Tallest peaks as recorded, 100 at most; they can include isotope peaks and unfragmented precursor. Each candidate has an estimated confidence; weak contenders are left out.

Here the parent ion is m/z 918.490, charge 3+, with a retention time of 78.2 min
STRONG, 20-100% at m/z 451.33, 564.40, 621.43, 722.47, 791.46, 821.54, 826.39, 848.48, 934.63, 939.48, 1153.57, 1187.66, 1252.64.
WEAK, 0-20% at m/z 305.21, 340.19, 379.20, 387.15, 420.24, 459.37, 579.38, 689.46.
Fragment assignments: y2 +QK(+304.21) 579.38 | y4 +PD 791.46 | y5 +G 848.48 | y8 +PLE 1187.66 | b1 +(+304.21)-D 420.24 | b5 826.39 | b6 +I 939.48 | b8 +VD 1153.57 | b9 +V 1252.64 | int(PLE) 340.19 | whole tag 305.21
Sequences that fit:
  (+304.21)-DGYADIVDVLNSPLEGPDQK(+304.21) [very high, 99%]
Chemical formula: C109[13C]14H195N25[15N]4O41 | Theoretical neutral mass: 2752.4416 Da | Intensity explained: 56% | Neutral mass: 2752.448 Da | Stretches of unproven order: G2-D5, V7-D8, L10-S12, P13-E15, P17-D18, Q19-K20

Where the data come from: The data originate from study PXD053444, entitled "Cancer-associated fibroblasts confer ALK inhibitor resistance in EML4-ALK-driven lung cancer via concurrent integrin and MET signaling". Sample: Homo sapiens. enzyme=trypsin. The instrument in this experiment was Q Exactive.